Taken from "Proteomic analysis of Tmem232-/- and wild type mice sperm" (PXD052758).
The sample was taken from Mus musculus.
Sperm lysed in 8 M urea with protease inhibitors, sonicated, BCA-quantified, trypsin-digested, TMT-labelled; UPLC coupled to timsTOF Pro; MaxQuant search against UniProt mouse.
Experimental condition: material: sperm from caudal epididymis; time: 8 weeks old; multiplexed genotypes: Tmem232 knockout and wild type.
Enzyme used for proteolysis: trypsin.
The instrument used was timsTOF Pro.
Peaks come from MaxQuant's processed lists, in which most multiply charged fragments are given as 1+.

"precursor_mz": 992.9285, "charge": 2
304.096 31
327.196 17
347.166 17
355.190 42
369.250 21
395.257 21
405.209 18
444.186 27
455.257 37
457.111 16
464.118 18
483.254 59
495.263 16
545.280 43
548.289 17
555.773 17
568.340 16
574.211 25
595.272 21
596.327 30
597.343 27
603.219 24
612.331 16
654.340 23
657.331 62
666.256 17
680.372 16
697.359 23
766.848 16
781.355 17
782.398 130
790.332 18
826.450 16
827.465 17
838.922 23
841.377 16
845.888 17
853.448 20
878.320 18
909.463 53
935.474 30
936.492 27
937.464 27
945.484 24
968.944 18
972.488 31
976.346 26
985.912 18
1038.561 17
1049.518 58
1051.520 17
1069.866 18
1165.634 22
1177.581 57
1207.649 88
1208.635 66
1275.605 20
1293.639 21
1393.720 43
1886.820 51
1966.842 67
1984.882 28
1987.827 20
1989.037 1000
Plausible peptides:
- GDMMC(+57.02)VNQNGGYLC(+57.02)IPR (confidence 90%)
Precursor mass error: +0.1 ppm | Bond coverage: 5 of 16 | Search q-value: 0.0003 | Species: Mus musculus | Observed mass: 1983.842 Da | Stretches of unproven order: G1-M3, M4-N7, G10-L13, C14-R17
Explained peaks:
b3 304.096
y4 545.280
y14 2+ 841.377
y8 935.474
y9 1049.518
y10 1177.581